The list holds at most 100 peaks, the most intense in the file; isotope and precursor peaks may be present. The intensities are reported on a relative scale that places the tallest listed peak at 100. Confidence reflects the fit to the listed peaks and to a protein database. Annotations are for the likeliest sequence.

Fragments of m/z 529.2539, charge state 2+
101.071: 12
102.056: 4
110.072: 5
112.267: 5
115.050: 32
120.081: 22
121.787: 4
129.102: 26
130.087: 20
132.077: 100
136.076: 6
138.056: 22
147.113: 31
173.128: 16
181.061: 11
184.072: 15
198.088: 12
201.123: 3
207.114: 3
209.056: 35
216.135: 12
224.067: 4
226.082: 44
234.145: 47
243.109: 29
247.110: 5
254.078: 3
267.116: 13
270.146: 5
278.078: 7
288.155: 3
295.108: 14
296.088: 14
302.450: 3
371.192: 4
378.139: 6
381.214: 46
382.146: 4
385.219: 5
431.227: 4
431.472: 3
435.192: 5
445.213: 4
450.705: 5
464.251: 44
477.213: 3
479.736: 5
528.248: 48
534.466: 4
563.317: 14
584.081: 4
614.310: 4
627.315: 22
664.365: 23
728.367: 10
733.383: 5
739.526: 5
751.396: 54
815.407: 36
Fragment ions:
147.11,y1 +K
234.15,y2 +S
381.21,y3 +F
627.32,y5 +VM(ox)
728.37,y6 +T
815.41,y7 +S
243.11,b2 +NQ
129.10,y1-H2O
130.09,y1-NH3
216.14,y2-H2O
464.25,y4-CH4SO
563.32,y5-CH4SO
664.37,y6-CH4SO
751.40,y7-CH4SO
226.08,b2-NH3
270.15,int STV-H2O
288.16,int STV
382.15,int M(ox)FS
435.19,int STVM(ox)
101.07,immonium Q
120.08,immonium F
What it could be:
1. NQSTVM(ox)FSK	99%
Modifications: oxidation on M6
Chemical formula: C44H72N12O16S
Calculated monoisotopic mass: 1056.4910 Da
Explained intensity: 53%
Bonds covered: 6 of 8
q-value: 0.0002
Protein match: Uncharacterized protein (TPE_2369, S6A1Q5)
Position in protein: 105-113

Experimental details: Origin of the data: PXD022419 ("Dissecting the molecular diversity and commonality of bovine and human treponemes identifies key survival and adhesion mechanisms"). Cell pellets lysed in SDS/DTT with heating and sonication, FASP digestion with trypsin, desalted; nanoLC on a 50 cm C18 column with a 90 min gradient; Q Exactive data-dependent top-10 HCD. Digestion was done with trypsin. The instrument used was Q Exactive.